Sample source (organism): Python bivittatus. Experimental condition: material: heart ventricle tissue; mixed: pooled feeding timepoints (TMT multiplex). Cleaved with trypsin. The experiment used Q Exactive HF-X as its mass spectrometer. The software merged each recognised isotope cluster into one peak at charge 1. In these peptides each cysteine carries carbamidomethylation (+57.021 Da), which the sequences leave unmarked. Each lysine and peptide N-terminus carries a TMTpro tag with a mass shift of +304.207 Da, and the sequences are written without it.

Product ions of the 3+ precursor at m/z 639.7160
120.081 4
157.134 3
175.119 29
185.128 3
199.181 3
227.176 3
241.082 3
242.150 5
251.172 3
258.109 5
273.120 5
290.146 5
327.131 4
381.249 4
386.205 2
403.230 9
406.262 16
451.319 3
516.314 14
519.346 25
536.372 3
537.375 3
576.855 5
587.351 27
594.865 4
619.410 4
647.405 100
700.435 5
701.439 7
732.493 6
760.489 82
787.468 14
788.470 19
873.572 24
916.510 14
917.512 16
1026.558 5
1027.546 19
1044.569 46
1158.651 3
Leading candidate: TLQLIQESLAIIDR
Est. probability: 0.99
Mods: only the fixed ones | Theoretical neutral mass: 1916.1267 Da | Mass error: -0.3 ppm | Cleavages seen: 13 of 13 | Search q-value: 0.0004 | Taxon: Python bivittatus
What each peak is:
120.081 4 ?
157.134 3 int. LA-CO
175.119 29 y1
185.128 3 int. LA
199.181 3 int. LI-CO
227.176 3 int. LI
241.082 3 ?
242.150 5 int. LQ
251.172 3 ?
258.109 5 int. QE
273.120 5 y2-NH3
290.146 5 y2
327.131 4 ?
381.249 4 ?
386.205 2 y3-NH3
403.230 9 y3
406.262 16 b1
451.319 3 ?
516.314 14 y4
519.346 25 b2
536.372 3 ?
537.375 3 ?
576.855 5 ?
587.351 27 y5
594.865 4 ?
619.410 4 a3
647.405 100 b3
700.435 5 y6
701.439 7 ?
732.493 6 a4
760.489 82 b4
787.468 14 y7
788.470 19 ?
873.572 24 b5
916.510 14 y8
917.512 16 y8 iso1
1026.558 5 y9-H2O
1027.546 19 y9-NH3
1044.569 46 y9
1158.651 3 ?